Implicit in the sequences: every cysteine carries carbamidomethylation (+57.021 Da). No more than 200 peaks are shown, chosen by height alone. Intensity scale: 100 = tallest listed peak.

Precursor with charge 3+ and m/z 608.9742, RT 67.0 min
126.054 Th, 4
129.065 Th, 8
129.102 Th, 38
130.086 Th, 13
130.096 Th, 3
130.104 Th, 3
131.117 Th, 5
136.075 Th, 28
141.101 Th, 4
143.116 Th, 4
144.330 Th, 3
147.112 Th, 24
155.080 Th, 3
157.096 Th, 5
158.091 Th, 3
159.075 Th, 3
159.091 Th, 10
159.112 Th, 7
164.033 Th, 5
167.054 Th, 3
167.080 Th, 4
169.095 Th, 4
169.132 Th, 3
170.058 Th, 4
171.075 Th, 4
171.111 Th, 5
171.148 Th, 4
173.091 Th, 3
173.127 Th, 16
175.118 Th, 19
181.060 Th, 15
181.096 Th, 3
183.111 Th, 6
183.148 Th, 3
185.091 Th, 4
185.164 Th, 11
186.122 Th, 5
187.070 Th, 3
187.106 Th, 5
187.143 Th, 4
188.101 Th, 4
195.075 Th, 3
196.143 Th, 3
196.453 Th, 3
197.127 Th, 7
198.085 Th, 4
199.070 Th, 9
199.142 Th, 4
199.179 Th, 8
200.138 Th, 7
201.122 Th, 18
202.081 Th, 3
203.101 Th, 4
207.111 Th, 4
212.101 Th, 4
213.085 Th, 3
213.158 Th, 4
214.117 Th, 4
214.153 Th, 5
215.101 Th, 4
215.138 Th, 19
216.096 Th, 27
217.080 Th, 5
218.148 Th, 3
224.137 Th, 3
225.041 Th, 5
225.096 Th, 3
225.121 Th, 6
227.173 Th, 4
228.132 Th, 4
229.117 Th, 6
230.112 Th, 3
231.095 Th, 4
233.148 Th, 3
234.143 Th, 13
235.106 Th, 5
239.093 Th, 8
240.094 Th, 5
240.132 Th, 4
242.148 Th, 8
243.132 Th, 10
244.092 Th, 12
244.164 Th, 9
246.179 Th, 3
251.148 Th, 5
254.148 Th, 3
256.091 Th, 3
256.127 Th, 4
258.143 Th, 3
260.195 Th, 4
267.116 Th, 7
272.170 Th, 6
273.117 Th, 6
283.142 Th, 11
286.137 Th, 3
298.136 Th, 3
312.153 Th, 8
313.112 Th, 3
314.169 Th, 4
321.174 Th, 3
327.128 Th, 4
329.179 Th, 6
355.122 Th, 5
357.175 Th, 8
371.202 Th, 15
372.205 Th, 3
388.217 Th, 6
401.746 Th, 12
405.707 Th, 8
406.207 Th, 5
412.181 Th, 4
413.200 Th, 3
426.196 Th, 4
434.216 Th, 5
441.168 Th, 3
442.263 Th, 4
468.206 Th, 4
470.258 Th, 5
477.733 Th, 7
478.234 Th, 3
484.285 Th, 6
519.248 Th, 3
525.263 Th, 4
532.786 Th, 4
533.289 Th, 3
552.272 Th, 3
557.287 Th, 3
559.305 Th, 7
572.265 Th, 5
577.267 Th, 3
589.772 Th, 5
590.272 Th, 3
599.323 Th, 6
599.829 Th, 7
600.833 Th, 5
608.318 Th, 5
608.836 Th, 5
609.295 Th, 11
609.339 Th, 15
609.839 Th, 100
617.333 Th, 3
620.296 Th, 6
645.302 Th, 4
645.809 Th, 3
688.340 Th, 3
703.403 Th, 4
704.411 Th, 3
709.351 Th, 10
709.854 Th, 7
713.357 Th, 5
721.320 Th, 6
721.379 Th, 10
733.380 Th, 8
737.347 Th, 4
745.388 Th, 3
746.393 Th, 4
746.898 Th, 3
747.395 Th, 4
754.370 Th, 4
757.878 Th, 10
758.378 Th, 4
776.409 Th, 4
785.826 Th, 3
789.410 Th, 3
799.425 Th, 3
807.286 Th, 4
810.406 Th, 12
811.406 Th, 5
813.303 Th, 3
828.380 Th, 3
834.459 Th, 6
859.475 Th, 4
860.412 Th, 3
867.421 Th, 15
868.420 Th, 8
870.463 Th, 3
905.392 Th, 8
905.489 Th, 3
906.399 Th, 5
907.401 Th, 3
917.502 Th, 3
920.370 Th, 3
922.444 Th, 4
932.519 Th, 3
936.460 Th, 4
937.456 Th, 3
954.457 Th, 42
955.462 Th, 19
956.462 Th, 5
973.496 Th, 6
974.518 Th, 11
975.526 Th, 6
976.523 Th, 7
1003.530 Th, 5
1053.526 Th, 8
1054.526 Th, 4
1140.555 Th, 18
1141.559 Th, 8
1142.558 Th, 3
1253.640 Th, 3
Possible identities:
1. SQGADLLSVSGPNDLHSK - almost certain, 99%
Modified residues: none
Molecular formula: C76H125N23O29
Calculated mass: 1823.9014 Da
Precursor mass error: -0.3 ppm
Explained intensity: 29%
From protein: Lymphocyte antigen 75 (LY75, A0A671XYD7)
Organism: Sparus aurata
Neutral mass: 1823.901 Da
Fragment assignments:
129.102	y1-H2O+
130.086	y1-NH3+
130.104	y1-H2O+ isotope
147.112	y1+
188.101	a2+
198.085	b2-H2O+
199.070	b2-NH3+
216.096	b2+
234.143	y2+
244.092	internal-GAD
256.091	b3-NH3+
273.117	b3+
327.128	b4-NH3+
357.175	internal-GADL
371.202	y3+
372.205	y3+ isotope
405.707	y7++
406.207	y7++ isotope
434.216	y8++
441.168	b5-H2O+
477.733	y9++
478.234	y9++ isotope
484.285	y4+
572.265	b6+
577.267	internal-PNDLH
713.357	y6+
754.370	b8-H2O+
810.406	y7+
811.406	y7+ isotope
867.421	y8+
868.420	y8+ isotope
954.457	y9+
955.462	y9+ isotope
956.462	y9+ 2nd isotope
1053.526	y10+
1054.526	y10+ isotope
1140.555	y11+
1141.559	y11+ isotope
1142.558	y11+ 2nd isotope
1253.640	y12+

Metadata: Organism of origin: Sparus aurata. Proteolytic enzyme: trypsin. MS/MS acquired on Q Exactive.